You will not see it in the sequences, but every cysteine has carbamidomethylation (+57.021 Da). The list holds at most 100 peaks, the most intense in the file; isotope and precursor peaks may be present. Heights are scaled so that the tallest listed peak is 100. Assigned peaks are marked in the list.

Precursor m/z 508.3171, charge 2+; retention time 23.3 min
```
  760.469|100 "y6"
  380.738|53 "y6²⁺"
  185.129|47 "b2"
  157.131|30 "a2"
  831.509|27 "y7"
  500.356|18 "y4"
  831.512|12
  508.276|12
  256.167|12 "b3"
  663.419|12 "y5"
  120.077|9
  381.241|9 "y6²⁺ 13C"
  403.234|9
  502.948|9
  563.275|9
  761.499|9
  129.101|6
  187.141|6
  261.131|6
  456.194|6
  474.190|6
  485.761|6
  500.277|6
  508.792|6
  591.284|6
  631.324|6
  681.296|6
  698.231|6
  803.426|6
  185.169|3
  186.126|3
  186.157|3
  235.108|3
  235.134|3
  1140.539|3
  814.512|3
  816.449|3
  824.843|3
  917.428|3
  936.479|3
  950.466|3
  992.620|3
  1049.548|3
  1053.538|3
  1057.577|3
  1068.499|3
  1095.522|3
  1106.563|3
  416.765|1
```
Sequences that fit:
1) ALAPYIIVR (0.95)
Modifications: none | Chemical formula: C49H82N12O11 | Precursor mass error: -2.9 ppm | Share of listed intensity explained: 61% | Cleavages seen: 4 of 8 | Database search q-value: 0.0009 | Measured neutral mass: 1014.620 Da | Order taken from the database: A1-L2, I6-R9

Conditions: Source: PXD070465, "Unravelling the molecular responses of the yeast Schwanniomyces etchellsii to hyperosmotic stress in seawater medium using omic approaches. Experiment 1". Recorded for this sample: organism: Schwanniomyces etchellsii; strain: CECT 11406; material: yeast cells. Proteins were digested with trypsin. These spectra were measured on TripleTOF 6600+.